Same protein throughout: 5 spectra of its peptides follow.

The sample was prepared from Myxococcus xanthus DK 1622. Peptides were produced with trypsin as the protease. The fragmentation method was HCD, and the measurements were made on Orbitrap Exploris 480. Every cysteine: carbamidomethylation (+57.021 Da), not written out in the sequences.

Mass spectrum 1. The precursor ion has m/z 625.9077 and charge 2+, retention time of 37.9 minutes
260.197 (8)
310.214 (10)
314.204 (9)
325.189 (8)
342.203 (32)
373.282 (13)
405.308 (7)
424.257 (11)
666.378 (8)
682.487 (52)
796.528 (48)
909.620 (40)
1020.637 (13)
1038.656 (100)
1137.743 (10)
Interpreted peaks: y2 = 260.197 | y3 = 373.282 | y6 = 682.487 | y7 = 796.528 | y8 = 909.620 | y9 = 1038.656 | b3 = 342.203 | b6 = 666.378 | y9-H2O = 1020.637 | a3 = 314.204 | PLV internal = 310.214 | INP internal = 325.189 | NPLV internal = 424.257
Matches:
1. LVEINPLVILK	0.99

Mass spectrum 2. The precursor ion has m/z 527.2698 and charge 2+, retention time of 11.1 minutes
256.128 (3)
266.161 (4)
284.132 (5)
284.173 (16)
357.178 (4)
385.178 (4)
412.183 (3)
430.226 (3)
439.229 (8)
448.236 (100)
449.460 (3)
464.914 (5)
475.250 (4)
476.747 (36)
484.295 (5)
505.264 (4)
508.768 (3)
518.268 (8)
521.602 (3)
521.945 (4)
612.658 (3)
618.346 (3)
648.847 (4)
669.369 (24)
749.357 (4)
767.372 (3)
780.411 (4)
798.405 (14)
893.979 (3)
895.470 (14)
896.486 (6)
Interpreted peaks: y2 = 284.173 | y4 = 484.295 | y6 = 669.369 | y7 = 798.405 | y8 = 895.470 | y8^2 = 448.236 | y9^2 = 476.747 | b3 = 256.128 | b4 = 385.178 | y2-H2O = 266.161 | y7-H2O = 780.411 | y8-H2O^2 = 439.229 | a4 = 357.178 | parent-H2O^2 = 518.268 | PEGQ internal = 412.183
Matches:
1. TGPEGQTVHK	0.99

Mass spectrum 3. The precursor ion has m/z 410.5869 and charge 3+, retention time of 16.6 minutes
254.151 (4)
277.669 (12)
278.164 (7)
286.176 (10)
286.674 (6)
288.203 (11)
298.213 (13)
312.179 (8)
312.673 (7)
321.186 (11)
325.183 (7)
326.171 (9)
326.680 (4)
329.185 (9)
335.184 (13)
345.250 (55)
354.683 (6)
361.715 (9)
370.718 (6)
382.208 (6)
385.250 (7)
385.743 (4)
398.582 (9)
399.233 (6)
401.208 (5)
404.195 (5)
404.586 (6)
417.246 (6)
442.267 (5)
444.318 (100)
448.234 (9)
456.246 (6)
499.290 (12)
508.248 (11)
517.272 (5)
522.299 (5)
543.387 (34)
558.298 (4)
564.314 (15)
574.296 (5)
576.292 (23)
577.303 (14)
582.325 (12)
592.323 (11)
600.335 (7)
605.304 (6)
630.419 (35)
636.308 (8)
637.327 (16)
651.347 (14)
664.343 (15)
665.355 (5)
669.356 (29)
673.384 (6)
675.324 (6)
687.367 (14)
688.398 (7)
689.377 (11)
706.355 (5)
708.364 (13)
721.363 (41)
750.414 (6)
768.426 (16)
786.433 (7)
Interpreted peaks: y3 = 345.250 | y4 = 444.318 | y5 = 543.387 | y6 = 630.419 | b3 = 329.185 | b4 = 442.267 | b5 = 499.290 | b6 = 600.335 | b7 = 687.367 | b8 = 786.433 | y8-H2O^2 = 385.743 | b6-H2O = 582.325 | b7-H2O = 669.356 | b7-H2O^2 = 335.184 | b8-H2O = 768.426 | parent-H2O^3 = 404.586 | SVV internal = 286.176 | VVV internal = 298.213
Matches:
1. AKELGTSVVVVK	0.99

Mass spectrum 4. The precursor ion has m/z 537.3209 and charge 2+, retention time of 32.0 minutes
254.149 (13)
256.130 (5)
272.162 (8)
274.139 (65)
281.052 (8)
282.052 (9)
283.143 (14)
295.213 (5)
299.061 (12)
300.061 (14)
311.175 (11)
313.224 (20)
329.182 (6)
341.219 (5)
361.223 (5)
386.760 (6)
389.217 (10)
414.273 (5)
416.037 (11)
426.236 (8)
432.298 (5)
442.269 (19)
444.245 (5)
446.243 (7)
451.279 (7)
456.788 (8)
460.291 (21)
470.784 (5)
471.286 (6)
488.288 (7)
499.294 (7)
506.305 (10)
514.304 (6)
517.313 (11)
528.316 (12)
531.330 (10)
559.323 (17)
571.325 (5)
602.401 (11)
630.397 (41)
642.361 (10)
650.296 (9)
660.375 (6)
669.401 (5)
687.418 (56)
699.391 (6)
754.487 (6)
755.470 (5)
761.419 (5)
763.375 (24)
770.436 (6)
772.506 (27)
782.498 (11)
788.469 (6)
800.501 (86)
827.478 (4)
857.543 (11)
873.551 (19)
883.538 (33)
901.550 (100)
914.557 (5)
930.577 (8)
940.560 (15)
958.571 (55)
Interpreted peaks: y3 = 274.139 | y5 = 444.245 | y8 = 761.419 | b3 = 313.224 | b4 = 460.291 | b5 = 517.313 | b6 = 630.397 | b7 = 687.418 | b8 = 800.501 | b9 = 901.550 | b9^2 = 451.279 | b10 = 958.571 | y3-H2O = 256.130 | y5-H2O = 426.236 | b3-H2O = 295.213 | b7-H2O = 669.401 | b8-H2O = 782.498 | b9-H2O = 883.538 | b9-H2O^2 = 442.269 | b10-H2O = 940.560 | b10-H2O^2 = 470.784 | a4 = 432.298 | a6 = 602.401 | a8 = 772.506 | a9 = 873.551 | a10 = 930.577 | parent-H2O^2 = 528.316 | GLT-H2O internal = 254.149 | GLT internal = 272.162 | GLTG internal = 329.182 | GLGL internal = 341.219 | LAFG internal = 389.217
Matches:
1. KLAFGLGLTGP	0.99

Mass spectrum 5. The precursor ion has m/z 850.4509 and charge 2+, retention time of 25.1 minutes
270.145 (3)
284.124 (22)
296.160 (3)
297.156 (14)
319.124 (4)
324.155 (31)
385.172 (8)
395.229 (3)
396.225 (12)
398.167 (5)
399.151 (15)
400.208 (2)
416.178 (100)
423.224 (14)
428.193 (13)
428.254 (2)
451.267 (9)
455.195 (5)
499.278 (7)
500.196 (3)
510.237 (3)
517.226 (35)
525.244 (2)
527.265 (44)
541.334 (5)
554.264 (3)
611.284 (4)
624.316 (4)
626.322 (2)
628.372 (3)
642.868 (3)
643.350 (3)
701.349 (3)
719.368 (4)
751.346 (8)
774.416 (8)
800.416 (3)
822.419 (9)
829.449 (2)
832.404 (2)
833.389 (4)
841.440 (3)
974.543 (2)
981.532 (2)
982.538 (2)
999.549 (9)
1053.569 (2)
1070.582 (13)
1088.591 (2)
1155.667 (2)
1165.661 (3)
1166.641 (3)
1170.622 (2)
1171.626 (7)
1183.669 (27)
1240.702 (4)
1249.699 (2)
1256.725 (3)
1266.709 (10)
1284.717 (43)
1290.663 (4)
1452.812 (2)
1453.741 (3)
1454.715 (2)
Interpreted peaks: y3 = 319.124 | y4 = 416.178 | y5 = 517.226 | y7 = 701.349 | b4 = 428.254 | b5 = 541.334 | b6 = 628.372 | b8 = 829.449 | b10 = 999.549 | b11 = 1070.582 | b12 = 1183.669 | b13 = 1284.717 | b13^2 = 642.868 | b15 = 1452.812 | y4-H2O = 398.167 | y4-NH3 = 399.151 | y5-NH3 = 500.196 | b3-H2O = 297.156 | b10-H2O = 981.532 | b11-NH3 = 1053.569 | b12-H2O = 1165.661 | b12-NH3 = 1166.641 | b13-H2O = 1266.709 | a13 = 1256.725 | parent-H2O^2 = 841.440 | TPA internal = 270.145 | PAD internal = 284.124 | TPAD internal = 385.172 | b10-H2O isotope = 982.538
Matches:
1. GKELLSNSGLAITPADN	0.99

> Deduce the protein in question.
Succinate--CoA ligase [ADP-forming] subunit beta (sucC, Q1D6I9).

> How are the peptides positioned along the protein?
AKELGTSVVVVK (35-46), TGPEGQTVHK (86-95), KLAFGLGLTGP (162-172), LVEINPLVILK (195-205), GKELLSNSGLAITPADN (357-373).

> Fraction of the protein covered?
The sequence coverage is 61 of 386 residues, equal to 16%.